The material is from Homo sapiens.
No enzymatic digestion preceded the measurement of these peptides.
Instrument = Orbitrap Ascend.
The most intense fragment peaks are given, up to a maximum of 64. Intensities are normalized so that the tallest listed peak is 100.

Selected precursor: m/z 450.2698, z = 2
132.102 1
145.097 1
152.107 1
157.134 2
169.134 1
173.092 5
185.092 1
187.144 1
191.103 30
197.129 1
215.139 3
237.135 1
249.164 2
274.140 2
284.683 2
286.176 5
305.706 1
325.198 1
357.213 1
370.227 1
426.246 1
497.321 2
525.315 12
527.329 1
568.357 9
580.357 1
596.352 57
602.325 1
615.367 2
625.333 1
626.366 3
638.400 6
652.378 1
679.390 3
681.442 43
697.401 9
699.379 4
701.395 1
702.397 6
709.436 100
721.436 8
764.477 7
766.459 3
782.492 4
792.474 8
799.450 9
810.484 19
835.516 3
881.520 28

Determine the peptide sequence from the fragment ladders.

The uncharged mass of the precursor at m/z 450.2698 (2+) is 898.525 Da.

b series, N-terminal residue first, counted from a proton (1.007):
b ion 325.198: +324.191 = a gap that this step does not resolve
b ion 426.246: +101.048 = T
b ion 525.315: +99.069 = V
b ion 596.352: +71.037 = A
b ion 709.436: +113.084 = L/I
b ion 810.484: +101.048 = T
What is left from the last b ion to MH+ less water: 71.04 = A

Partial sequence: <gap 324.191>TVALTA. L = Leu or Ile.

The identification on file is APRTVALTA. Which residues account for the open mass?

324.191 Da is APR, whose residues add up to 324.191.
Calculated mass 898.524 Da; observed 898.525 Da.

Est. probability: 0.99
Fragment ions: 173.092 [y2-18] | 187.144 [internal LT-28] | 191.103 [y2] | 197.129 [internal LT-18] | 215.139 [internal LT] | 286.176 [y3-18] | 325.198 [b3] | 357.213 [y4-18] | 426.246 [b4] | 497.321 [a5] | 525.315 [b5] | 568.357 [a6] | 596.352 [b6] | 638.400 [internal PRTVAL] | 681.442 [a7] | 709.436 [b7] | 782.492 [a8] | 792.474 [b8-18] | 810.484 [b8]